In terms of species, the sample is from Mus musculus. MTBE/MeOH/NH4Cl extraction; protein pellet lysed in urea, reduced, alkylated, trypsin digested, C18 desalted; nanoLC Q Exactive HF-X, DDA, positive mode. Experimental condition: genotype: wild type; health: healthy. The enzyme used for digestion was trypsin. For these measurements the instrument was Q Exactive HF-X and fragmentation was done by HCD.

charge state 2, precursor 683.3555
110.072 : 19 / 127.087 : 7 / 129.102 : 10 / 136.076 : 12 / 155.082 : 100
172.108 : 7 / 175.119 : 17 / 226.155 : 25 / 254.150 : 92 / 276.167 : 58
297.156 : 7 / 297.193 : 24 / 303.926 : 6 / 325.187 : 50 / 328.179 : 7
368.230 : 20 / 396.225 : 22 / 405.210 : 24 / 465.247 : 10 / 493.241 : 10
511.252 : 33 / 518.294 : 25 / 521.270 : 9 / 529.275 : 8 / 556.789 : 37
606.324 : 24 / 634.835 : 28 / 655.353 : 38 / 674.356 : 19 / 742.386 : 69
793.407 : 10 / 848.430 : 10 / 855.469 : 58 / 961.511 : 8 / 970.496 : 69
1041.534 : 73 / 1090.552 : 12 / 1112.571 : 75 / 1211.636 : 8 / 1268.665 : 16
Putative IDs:
  KFEESRAELEK - 90%
Mods: none
Mass error: +2.1 ppm
Explained intensity: 12%
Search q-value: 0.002
Species: Mus musculus
Neutral mass: 1364.696 Da
Residues the ladder does not order: K1-F2, E4-A7, E8-L9, E10-K11
Peak assignments:
961.511 → y8+
276.167 → b2+
405.210 → b3+
848.430 → b7+
1090.552 → b9+
129.102 → y1-H2O+
674.356 → parent-H2O++